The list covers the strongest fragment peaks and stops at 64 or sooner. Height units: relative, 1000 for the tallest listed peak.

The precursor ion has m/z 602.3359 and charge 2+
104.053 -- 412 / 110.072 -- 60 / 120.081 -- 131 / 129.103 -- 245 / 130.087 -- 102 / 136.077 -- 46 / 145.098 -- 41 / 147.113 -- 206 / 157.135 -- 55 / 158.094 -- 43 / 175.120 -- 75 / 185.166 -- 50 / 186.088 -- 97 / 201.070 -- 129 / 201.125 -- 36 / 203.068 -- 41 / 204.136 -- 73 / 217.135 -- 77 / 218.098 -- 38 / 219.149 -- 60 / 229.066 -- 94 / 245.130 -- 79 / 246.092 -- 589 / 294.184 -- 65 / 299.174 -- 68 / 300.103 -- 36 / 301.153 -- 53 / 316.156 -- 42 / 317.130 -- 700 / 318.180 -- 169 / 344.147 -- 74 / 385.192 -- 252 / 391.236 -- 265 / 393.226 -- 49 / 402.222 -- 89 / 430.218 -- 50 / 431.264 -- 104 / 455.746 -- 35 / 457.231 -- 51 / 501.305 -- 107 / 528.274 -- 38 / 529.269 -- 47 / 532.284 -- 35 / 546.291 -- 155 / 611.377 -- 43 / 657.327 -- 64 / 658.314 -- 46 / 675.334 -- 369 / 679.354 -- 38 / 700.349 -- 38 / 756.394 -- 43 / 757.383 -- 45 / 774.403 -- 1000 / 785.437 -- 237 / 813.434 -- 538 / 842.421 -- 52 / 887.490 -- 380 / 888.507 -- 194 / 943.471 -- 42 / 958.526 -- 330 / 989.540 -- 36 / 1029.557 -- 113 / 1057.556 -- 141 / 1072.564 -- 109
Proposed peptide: SDIMRPIPFK, secure, 99%
Formula: C55H90N14O14S
Calculated monoisotopic mass: 1202.6482 Da
Share of listed intensity explained: 30%
Backbone bonds with an ion: 6 of 9
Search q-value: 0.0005
Source protein: Selenate reductase, YgfK subunit (DEACI_0297, A0A8S0Y4I8)
Taxon: Acididesulfobacillus acetoxydans
Fragment assignments: b7 = 813.434; Imm-M = 104.053; y3 = 391.236; y1-H2O = 129.103; a7 = 785.437; y1 = 147.113; b9 = 1057.556; Imm-F = 120.081; a9 = 1029.557; y8^2 = 501.305; y1-NH3 = 130.087; y2 = 294.184; b3 = 316.156; b2 = 203.068; b6 = 700.349; b8^2 = 455.746

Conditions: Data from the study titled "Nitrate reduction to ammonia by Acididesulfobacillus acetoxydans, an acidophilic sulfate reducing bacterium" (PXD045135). Sampled organism(s): Acididesulfobacillus acetoxydans. Conditions of this sample: strain: DSM 29876; material: cells; medium: anoxic basal medium with glycerol and yeast extract; time: mid-exponential phase; treatment: nitrate as electron acceptor (20 mM nitrate). Enzyme used for proteolysis: trypsin. Acquisition details: instrument Orbitrap Exploris 480, fragmentation HCD.